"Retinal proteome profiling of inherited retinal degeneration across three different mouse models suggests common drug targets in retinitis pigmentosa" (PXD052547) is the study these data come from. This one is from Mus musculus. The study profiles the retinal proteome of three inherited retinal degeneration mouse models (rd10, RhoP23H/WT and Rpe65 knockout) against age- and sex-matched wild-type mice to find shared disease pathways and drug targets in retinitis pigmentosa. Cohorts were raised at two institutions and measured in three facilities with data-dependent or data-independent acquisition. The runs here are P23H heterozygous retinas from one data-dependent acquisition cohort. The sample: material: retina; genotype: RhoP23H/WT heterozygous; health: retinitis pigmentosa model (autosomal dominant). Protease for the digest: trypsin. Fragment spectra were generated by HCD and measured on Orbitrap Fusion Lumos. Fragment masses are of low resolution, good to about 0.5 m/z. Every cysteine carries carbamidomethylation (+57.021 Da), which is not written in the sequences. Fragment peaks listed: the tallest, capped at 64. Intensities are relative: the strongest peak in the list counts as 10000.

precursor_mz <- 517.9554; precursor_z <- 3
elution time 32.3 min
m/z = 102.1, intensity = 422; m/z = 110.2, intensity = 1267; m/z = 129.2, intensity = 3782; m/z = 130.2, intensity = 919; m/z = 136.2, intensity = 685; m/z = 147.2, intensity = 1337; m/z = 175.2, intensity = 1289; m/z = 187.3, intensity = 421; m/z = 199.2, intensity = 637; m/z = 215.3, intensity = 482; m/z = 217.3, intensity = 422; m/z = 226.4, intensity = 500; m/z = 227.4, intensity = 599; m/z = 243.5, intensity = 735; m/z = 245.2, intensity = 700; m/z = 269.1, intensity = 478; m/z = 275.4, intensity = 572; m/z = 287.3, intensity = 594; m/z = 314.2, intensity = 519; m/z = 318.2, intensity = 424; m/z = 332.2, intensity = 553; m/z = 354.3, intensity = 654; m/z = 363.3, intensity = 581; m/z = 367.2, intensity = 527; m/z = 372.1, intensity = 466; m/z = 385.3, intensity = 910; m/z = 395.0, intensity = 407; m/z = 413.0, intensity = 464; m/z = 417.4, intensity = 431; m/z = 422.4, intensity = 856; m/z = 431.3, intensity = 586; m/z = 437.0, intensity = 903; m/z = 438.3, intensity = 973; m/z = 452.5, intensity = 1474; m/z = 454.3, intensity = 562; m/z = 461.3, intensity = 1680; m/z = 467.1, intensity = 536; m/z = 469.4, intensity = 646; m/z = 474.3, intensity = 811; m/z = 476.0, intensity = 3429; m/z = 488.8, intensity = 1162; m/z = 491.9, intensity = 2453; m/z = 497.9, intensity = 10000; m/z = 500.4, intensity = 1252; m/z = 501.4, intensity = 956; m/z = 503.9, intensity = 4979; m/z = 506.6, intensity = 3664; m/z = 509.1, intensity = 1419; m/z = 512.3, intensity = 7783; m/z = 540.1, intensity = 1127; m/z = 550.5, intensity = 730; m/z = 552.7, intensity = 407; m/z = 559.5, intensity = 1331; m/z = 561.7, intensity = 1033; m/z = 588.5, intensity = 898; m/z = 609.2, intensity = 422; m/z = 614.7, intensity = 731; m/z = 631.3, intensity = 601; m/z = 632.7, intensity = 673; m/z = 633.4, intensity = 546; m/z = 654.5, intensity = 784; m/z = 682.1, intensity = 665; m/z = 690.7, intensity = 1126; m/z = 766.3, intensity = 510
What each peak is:
512.3 parent-H2O+++
129.2 y1-H2O
461.3 b9++
147.2 y1
559.5 b5 or b11-H2O++
110.2 Imm-H
500.4 y4-H2O
561.7 y10++
437.0 y12+++
654.5 y12++
245.2 b2
631.3 y5
431.3 b4
332.2 b3
417.4 y3
318.2 y2
102.1 a1
Putative peptide: EDSVKPGAHLTVK(+43.01)K [fairly confident, 85%]; EDSVK(+43.01)PGAHLTVKK [doubtful, 5%]
Mods: carbamylation on K13; Elemental formula: C67H114N20O22; Mass error: +1.7 ppm; Share of listed intensity explained: 31%; Backbone bonds with an ion: 7 of 13; Precursor neutral mass: 1550.844 Da; Residues the ladder does not order: E1-D2, K5-H9, L10-T11